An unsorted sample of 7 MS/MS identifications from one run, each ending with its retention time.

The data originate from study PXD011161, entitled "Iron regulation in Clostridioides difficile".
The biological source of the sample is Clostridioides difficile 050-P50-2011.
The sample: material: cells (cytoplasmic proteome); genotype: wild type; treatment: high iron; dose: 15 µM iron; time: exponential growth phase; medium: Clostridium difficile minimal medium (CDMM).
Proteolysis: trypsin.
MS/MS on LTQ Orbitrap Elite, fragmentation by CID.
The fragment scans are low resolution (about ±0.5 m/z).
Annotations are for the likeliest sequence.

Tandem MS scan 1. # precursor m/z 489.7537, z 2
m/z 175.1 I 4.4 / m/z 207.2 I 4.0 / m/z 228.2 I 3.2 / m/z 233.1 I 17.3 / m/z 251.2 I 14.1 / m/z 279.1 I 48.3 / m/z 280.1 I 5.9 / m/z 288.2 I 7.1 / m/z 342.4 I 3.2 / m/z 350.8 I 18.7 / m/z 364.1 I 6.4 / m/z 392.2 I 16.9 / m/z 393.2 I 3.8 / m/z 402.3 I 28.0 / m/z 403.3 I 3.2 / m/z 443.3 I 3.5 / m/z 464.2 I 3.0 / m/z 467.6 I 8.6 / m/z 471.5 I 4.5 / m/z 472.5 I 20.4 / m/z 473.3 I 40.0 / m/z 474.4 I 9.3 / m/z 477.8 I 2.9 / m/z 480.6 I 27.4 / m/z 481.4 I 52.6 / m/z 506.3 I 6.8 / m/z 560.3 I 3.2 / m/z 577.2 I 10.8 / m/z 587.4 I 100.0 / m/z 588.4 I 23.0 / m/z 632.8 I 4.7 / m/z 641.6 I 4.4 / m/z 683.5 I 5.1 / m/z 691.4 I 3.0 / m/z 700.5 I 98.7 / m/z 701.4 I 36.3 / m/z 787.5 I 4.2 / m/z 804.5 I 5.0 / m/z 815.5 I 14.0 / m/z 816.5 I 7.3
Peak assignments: 175.1 y1, 251.2 a2, 279.1 b2, 288.2 y2, 350.8 y6^2, 364.1 a3, 392.2 b3, 393.2 b3 13C, 402.3 y3, 403.3 y3 13C, 473.3 y4, 474.4 y4 13C, 480.6 precursor-18^2, 506.3 b4, 560.3 b5-17, 577.2 b5, 587.4 y5, 588.4 y5 13C, 683.5 y6-17, 691.4 b6, 700.5 y6, 701.4 y6 13C, 787.5 b7-17, 804.5 b7, 815.5 y7, 816.5 y7 13C
Suggested sequence: YDINANIR - confident, 99%
RT (min): 39.1

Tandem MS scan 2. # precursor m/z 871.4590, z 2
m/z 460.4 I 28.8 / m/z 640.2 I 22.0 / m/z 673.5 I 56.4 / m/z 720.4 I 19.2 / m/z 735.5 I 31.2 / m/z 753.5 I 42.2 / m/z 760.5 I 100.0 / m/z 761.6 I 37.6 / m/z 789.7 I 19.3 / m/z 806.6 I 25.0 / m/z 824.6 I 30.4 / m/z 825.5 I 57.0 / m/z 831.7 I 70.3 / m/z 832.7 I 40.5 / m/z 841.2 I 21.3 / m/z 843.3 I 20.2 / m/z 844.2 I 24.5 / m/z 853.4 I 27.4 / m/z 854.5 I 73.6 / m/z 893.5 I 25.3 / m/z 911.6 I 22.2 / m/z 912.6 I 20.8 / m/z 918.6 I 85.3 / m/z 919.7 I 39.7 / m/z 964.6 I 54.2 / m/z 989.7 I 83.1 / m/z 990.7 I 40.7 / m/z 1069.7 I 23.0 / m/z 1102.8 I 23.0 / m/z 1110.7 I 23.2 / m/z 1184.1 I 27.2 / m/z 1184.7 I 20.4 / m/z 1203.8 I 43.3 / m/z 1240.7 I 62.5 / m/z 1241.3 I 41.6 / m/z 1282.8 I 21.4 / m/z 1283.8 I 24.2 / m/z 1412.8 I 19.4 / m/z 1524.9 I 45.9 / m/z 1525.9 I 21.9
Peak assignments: 460.4 y4, 640.2 b5, 673.5 y6, 735.5 b6-18, 753.5 b6, 760.5 y7, 761.6 y7 13C, 806.6 b7-18, 824.6 b7, 831.7 y8, 832.7 y8 13C, 893.5 b8-18, 911.6 b8, 918.6 y9, 919.7 y9 13C, 964.6 b9-18, 989.7 y10, 990.7 y10 13C, 1069.7 b10, 1102.8 y11, 1203.8 y12, 1282.8 b12, 1524.9 b14, 1525.9 b14 13C
Suggested sequence: DYFITLASASNVEIAK - probable, 90%
RT (min): 73.5

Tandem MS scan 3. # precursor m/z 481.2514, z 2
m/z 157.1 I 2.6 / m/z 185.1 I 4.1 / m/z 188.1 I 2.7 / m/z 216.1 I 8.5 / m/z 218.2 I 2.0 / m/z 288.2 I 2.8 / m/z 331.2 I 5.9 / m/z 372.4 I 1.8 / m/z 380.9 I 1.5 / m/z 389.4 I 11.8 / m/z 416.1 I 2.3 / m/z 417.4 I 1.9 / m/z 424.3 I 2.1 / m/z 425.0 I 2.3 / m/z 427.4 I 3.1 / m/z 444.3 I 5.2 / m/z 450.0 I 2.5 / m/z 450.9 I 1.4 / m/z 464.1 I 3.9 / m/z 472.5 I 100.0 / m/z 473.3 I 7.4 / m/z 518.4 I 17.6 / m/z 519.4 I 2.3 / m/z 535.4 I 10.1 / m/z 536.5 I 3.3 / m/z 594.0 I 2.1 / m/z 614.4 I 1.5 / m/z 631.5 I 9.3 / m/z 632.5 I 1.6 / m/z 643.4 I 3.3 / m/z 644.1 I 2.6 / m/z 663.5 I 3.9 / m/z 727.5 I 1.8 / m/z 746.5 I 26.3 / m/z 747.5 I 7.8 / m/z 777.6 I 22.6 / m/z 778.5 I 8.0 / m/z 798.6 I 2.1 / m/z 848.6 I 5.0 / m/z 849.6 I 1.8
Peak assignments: 157.1 y1-18, 188.1 a2, 216.1 b2, 288.2 y2, 331.2 b3, 417.4 y3, 424.3 y7^2, 427.4 b4-17, 444.3 b4, 472.5 precursor-18^2, 518.4 y4, 519.4 y4 13C, 631.5 y5, 632.5 y5 13C, 746.5 y6, 747.5 y6 13C
Suggested sequence: NTDITELR - confident, 99%
RT (min): 35.8

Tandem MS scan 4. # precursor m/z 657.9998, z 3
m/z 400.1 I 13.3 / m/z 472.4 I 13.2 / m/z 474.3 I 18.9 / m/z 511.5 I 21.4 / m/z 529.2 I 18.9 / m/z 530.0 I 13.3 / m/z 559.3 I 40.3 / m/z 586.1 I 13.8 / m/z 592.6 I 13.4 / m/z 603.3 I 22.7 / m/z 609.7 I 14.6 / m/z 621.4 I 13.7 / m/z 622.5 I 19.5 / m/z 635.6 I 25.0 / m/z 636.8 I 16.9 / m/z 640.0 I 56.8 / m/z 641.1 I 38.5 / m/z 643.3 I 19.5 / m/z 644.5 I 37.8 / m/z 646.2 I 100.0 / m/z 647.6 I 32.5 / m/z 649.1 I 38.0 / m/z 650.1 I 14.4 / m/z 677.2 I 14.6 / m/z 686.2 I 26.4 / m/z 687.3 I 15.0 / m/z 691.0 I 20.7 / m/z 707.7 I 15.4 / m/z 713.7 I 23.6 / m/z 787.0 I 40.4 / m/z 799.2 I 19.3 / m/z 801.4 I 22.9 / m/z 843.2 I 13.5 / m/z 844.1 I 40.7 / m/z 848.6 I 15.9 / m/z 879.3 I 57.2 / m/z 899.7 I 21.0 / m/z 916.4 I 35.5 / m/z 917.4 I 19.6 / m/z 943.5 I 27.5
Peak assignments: 400.1 b4, 472.4 b9^2, 529.2 b5-18 or b10^2, 559.3 y5, 643.3 b12^2 or b6-18, 707.7 b13^2, 713.7 y13^2, 787.0 y14^2, 801.4 y7, 843.2 b16^2 or y15^2, 879.3 y16^2, 899.7 b17^2, 916.4 y8, 917.4 y8 13C, 943.5 b9
Suggested sequence: NTAIFNPNAIDNQGDVLR - confident, 99%
RT (min): 61.5

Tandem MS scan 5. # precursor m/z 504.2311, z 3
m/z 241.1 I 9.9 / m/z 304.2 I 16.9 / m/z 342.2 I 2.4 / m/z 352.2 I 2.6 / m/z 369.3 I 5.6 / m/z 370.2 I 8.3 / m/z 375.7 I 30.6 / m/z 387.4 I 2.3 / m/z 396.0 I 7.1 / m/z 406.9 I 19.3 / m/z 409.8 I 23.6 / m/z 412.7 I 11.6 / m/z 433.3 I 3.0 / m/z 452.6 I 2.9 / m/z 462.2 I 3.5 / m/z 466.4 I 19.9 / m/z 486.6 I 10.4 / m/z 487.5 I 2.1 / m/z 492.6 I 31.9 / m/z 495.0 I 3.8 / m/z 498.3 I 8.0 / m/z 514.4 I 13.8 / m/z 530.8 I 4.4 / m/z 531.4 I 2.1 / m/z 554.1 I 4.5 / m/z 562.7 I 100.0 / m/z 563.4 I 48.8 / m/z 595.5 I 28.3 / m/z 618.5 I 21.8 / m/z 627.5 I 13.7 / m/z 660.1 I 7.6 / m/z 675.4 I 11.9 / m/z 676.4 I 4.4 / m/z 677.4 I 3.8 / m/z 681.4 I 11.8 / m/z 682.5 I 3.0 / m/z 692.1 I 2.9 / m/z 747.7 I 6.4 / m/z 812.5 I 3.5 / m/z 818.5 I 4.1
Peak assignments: 241.1 b2-17, 304.2 y2, 369.3 b3-18, 370.2 b3-17, 375.7 y9^3, 387.4 b3, 406.9 y6^2, 409.8 b7-18^2, 433.3 y3, 466.4 b8-18^2 or b4-18, 498.3 precursor-18^3, 514.4 y8^2, 562.7 y9^2, 595.5 b10-18^2, 618.5 y10-18^2, 627.5 y10^2, 675.4 y5, 676.4 y5 13C, 681.4 b6-18, 682.5 b6-18 13C, 692.1 y11^2, 812.5 y6, 818.5 b7-18
Suggested sequence: QEEPSQHIEEER - confident, 99%
RT (min): 24.8

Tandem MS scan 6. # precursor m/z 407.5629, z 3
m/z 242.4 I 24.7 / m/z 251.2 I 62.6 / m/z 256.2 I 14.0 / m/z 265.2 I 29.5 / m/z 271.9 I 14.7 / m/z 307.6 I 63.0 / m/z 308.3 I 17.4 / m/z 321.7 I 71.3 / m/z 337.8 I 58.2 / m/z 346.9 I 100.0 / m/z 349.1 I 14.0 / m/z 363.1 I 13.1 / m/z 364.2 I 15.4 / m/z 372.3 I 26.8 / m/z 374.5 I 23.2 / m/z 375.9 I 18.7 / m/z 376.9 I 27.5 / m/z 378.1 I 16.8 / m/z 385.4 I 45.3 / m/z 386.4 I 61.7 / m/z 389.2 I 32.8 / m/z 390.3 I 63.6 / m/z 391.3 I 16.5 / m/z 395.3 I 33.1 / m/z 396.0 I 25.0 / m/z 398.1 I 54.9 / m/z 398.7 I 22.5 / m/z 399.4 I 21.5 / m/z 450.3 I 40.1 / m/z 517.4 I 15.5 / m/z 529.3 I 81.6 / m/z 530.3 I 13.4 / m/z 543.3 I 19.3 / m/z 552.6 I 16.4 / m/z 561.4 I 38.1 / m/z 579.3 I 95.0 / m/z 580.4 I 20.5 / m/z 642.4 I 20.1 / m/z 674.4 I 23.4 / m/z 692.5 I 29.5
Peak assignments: 265.2 b5^2, 321.7 b6^2, 346.9 y6^2, 349.1 y3, 386.4 b7^2, 450.3 y4, 529.3 b5, 530.3 b5 13C, 561.4 y10^2, 579.3 y5, 580.4 y5 13C, 642.4 b6, 692.5 y6
Suggested sequence: VKDSVLETTTK - confident, 99%
RT (min): 25.0

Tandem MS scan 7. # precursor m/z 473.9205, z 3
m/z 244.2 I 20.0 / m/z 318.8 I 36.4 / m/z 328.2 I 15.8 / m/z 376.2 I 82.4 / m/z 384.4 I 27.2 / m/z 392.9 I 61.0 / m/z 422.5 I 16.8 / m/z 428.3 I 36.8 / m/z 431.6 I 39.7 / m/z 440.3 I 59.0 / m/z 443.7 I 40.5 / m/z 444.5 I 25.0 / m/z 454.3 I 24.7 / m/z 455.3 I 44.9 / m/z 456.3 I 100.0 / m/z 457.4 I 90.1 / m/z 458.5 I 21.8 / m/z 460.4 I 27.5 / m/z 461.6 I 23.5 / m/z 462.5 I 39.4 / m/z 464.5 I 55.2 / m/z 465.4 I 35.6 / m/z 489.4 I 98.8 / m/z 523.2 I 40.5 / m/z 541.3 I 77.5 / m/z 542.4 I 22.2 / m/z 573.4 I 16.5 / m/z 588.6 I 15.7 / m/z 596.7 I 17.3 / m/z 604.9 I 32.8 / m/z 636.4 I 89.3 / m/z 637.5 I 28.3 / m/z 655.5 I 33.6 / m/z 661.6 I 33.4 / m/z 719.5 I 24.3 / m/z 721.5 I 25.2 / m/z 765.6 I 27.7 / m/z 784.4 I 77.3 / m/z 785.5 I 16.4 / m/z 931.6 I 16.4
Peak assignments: 318.8 y5^2, 328.2 b6^2, 376.2 y3, 392.9 b7^2, 428.3 b4, 440.3 y7^2, 489.4 y4, 523.2 b9^2, 541.3 b5, 542.4 b5 13C, 573.4 b10^2, 596.7 y10^2, 636.4 y5, 655.5 b6, 765.6 y6, 784.4 b7, 785.5 b7 13C, 931.6 b8
Suggested sequence: VQEAINEFLTQK - confident, 99%
RT (min): 56.9